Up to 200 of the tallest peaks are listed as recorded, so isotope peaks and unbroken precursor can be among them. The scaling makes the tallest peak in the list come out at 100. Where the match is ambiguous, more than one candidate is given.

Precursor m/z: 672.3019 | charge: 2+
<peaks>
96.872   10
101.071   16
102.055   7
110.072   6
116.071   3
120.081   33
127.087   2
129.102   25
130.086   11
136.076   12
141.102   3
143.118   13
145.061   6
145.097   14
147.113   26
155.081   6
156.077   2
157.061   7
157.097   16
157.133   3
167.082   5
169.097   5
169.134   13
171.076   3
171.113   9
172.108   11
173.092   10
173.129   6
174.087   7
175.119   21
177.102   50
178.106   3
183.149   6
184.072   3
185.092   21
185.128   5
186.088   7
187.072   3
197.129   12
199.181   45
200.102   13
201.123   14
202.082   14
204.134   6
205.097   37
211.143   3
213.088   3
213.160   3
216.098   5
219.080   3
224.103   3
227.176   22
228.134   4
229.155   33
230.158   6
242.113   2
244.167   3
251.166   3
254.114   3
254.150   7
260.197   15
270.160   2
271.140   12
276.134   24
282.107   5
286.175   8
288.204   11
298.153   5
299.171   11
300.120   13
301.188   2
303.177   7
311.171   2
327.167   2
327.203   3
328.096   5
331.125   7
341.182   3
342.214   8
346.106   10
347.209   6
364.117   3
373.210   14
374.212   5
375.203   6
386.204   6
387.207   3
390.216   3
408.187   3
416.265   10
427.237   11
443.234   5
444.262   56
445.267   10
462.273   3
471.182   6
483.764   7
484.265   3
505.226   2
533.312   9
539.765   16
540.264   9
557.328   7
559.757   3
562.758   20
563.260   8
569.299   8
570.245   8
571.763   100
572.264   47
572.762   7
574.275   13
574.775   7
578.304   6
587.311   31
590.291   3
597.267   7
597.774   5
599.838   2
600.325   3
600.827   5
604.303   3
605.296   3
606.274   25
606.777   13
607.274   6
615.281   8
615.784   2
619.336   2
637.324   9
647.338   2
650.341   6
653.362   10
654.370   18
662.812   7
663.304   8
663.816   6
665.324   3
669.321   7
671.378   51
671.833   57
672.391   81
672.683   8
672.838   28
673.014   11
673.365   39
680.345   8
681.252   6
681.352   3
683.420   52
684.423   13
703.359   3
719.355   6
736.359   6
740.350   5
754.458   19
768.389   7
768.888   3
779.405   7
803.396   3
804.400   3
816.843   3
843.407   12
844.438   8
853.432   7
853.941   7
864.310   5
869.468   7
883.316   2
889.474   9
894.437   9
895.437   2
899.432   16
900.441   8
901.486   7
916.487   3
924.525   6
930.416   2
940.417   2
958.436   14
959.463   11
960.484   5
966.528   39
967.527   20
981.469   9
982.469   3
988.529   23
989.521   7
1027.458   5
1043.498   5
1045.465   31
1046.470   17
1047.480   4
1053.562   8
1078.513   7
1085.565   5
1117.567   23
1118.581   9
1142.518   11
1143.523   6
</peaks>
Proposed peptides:
- GGSPSDYM(+15.99)AW(+15.99)LK (0.75)
Precursor neutral mass: 1342.589 Da
Matched peaks: 129.102 is y1-H2O | 130.086 is y1-NH3 | 136.076 is imm Y | 147.113 is y1 | 174.087 is a3 | 184.072 is b3-H2O | 202.082 is b3 | 224.103 is internal-GSP-H2O | 242.113 is internal-GSP | 260.197 is y2 | 282.107 is internal-PSD-H2O | 300.120 is internal-PSD | 444.262 is y3-H2O | 445.267 is y3-H2O 13C | 462.273 is y3 | 533.312 is y4 | 539.765 is y9-CH4SO++ | 540.264 is y9-CH4SO++ 13C | 562.758 is y9-H2O++ | 563.260 is y9-H2O++ 13C | 571.763 is y9++ | 572.264 is y9++ 13C | 572.762 is y9++ 13C2 | 606.274 is y10-H2O++ | 606.777 is y10-H2O++ 13C | 607.274 is y10-H2O++ 13C2 | 615.281 is y10++ | 615.784 is y10++ 13C | 680.345 is y5 | 681.252 is internal-PSDYM(+15.99)A | 681.352 is y5 13C | 779.405 is y6-CH4SO | 843.407 is y6 | 894.437 is y7-CH4SO | 895.437 is y7-CH4SO 13C | 940.417 is y7-H2O | 958.436 is y7 | 981.469 is y8-CH4SO | 982.469 is y8-CH4SO 13C | 1027.458 is y8-H2O | 1045.465 is y8 | 1046.470 is y8 13C | 1047.480 is y8 13C2 | 1142.518 is y9 | 1143.523 is y9 13C

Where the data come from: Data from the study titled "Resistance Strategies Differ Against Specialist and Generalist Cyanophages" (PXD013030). Conditions of this sample: organism: Synechococcus; treatment: cyanophage infection. Proteins were digested with trypsin. The spectra come from Q Exactive, and fragmentation was by HCD.